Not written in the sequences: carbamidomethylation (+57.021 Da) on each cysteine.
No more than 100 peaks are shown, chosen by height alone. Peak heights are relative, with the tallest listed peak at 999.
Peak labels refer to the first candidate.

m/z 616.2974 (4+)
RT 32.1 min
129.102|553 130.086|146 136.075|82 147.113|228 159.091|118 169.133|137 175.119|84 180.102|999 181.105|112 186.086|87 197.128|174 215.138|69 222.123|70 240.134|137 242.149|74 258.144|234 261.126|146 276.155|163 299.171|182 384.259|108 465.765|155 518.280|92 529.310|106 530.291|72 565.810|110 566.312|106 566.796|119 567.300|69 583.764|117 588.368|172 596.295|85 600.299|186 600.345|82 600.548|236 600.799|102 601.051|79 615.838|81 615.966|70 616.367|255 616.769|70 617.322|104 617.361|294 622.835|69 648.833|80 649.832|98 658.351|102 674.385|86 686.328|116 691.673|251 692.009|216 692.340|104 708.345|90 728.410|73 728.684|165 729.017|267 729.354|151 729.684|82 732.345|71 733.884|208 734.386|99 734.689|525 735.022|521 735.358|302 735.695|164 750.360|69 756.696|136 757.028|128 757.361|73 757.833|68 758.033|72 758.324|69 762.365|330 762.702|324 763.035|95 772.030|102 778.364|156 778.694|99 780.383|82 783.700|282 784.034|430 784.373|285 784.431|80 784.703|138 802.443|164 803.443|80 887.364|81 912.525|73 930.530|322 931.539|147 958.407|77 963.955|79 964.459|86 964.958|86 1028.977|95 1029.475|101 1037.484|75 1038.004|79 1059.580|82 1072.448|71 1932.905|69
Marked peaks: 147.11 y1; 276.16 y2; 518.28 y4; 674.39 y5; 802.44 y6; 930.53 y7; 465.77 y7(2+); 1059.58 y8; 530.29 y8(2+); 565.81 y9(2+); 622.84 y10(2+); 658.35 y11(2+); 780.38 y13(2+); 691.67 y17(3+); 734.69 y18(3+); 783.70 y19(3+); 261.13 b2; 129.10 y1-H2O; 130.09 y1-NH3; 258.14 y2-H2O; 784.43 y6-H2O; 912.53 y7-H2O; 649.83 y11-NH3(2+); 197.13 b2-CH4SO; 963.96 b16-H2O(2+); 600.30 parent-CH4SO(4+); 159.09 imm(W); 566.31 y9(2+) isotope; 600.55 parent-CH4SO(4+) isotope; 600.80 parent-CH4SO(4+) 2nd isotope; 601.05 parent-CH4SO(4+) 3rd isotope; 692.01 y17(3+) isotope; 692.34 y17(3+) 2nd isotope; 735.02 y18(3+) isotope; 735.36 y18(3+) 2nd isotope; 735.70 y18(3+) 3rd isotope; 784.03 y19(3+) isotope; 784.37 y19(3+) 2nd isotope; 784.70 y19(3+) 3rd isotope; 803.44 y6 isotope; 931.54 y7 isotope; 964.46 b16-H2O(2+) isotope; 964.96 b16-H2O(2+) 2nd isotope
Peptide: LM(ox)ENGRWDEANAEKQRLEEK
Est. probability: 99%
Modifications: oxidation on M2 | Elemental formula: C102H164N32O37S | Monoisotopic mass: 2461.1656 Da | Precursor mass error: -2.1 ppm | Share of listed intensity explained: 51% | Cleavages seen: 14 of 19 | Source protein: Oxysterol-binding protein 1 (OSBP, P22059) | Species: Homo sapiens | Order taken from the database: N4-W7, D8-E9, L17-E18

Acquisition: The sample was prepared from Homo sapiens. Experimental condition: clinical group: histologically normal; time: fetal; material: ovary; extract: basic reversed-phase peptide fractionation; method: basic reversed-phase fractionation, LTQ Orbitrap Elite; fraction: 01. Peptides were produced with trypsin as the protease. Fragmentation type: HCD.